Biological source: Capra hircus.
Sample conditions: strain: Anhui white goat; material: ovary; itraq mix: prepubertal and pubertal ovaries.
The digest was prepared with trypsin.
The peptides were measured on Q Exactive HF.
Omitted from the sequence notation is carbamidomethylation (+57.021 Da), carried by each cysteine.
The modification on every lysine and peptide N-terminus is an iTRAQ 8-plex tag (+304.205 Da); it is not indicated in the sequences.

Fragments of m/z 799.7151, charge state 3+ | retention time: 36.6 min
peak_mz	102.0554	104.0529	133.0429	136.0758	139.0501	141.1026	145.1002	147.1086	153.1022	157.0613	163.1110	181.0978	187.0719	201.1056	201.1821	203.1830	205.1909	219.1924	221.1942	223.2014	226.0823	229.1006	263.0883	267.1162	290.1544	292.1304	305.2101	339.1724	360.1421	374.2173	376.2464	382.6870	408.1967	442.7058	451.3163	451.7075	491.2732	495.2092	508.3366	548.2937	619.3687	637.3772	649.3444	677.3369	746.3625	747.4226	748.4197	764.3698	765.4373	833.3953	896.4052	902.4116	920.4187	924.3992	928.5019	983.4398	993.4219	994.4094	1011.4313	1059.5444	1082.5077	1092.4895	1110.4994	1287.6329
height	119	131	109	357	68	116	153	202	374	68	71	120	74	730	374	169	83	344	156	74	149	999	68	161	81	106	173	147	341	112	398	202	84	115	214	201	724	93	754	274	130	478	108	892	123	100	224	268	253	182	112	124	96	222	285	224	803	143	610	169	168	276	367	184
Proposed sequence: ADGESCSVPMMYQEGK (prob. 99%)
Modifications: only the fixed ones
Mass error: -1.5 ppm
Share of listed intensity explained: 72%
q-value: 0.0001
Species: Capra hircus
Fragment assignments: 102.0554: imm E, 104.0529: imm M, 133.0429: imm C(cam), 136.0758: imm Y, 187.0719: int GE, 201.1056: int PM-28, 229.1006: int PM, 263.0883: int MM, 292.1304: int YQ, 305.2101: tag ion, 360.1421: int PMM, 374.2173: y4-18^2, 376.2464: b1, 451.3163: y1, 491.2732: b2, 508.3366: y2, 548.2937: b3, 619.3687: y3-18, 637.3772: y3, 649.3444: a4, 677.3369: b4, 746.3625: b5-18, 747.4226: y4-18, 764.3698: b5, 765.4373: y4, 896.4052: a6, 924.3992: b6, 928.5019: y5, 983.4398: a7, 993.4219: b7-18, 1011.4313: b7, 1059.5444: y6, 1082.5077: a8, 1092.4895: b8-18, 1110.4994: b8, 1287.6329: y8